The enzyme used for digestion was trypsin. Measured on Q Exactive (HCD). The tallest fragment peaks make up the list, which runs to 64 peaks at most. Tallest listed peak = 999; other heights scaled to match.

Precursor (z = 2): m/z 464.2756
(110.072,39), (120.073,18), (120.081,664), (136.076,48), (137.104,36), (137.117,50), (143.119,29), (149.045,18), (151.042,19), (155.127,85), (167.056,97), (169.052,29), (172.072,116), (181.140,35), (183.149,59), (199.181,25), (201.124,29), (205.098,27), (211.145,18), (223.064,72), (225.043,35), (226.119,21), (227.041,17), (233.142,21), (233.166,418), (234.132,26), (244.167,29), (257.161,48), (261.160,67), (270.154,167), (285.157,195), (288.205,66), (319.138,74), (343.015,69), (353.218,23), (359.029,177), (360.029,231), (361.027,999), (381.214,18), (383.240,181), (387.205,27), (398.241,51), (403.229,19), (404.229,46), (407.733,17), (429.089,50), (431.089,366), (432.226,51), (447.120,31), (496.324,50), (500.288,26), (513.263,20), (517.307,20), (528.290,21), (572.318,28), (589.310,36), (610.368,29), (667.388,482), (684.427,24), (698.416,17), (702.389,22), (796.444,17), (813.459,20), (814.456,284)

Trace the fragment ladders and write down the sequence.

Precursor: m/z 464.2756; charge: 2+; neutral mass: 926.537 Da.

Starting from water plus a proton (19.018), the y series reads from the C-terminus:
y1 155.127: +136.109 = K(+8.01)
y2 270.154: +115.027 = D
y3 383.240: +113.086 = L/I
y4 496.324: +113.084 = L/I
y5 610.368: +114.044 = N
y6 667.388: +57.020 = G
y7 814.456: +147.068 = F
Delta mass, final y ion to intact peptide (MH+): 113.09 = L/I

The b ions, taken from the N-terminus, build up from a proton (1.007):
b2 261.160: +260.153 = possibly F + L/I
b4 432.226: +171.066 = possibly G + N

matched_peptide = LFGNILDK(+8); calculated_mass = 926.532 Da. The ladders do not distinguish L from I.

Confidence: confident, 99%
Peaks accounted for:
m/z 120.081: immonium F
m/z 137.117: y1-H2O
m/z 155.127: y1
m/z 172.072: int. GN
m/z 205.098: int. FG
m/z 233.166: a2
m/z 261.160: b2
m/z 270.154: y2
m/z 285.157: int. GNI
m/z 319.138: int. FGN
m/z 383.240: y3
m/z 398.241: int. GNIL
m/z 404.229: a4
m/z 407.733: y7²⁺
m/z 432.226: b4
m/z 496.324: y4
m/z 610.368: y5
m/z 667.388: y6
m/z 796.444: y7-H2O
m/z 814.456: y7